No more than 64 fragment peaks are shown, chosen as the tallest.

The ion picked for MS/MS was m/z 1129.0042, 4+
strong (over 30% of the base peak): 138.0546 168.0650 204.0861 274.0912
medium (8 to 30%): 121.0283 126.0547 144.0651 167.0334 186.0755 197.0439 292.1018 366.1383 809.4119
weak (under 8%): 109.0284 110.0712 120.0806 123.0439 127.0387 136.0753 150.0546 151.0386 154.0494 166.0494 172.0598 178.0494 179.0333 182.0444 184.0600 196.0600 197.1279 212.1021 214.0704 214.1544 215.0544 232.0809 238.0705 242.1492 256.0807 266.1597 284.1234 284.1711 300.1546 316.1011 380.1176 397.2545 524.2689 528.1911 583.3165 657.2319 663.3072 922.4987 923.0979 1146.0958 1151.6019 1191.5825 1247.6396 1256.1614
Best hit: no reliable match

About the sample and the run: Biological source: Rattus norvegicus. Conditions of this sample: method: nanoLC-MS/MS, data-dependent acquisition, label-free. Proteolytic enzyme: trypsin.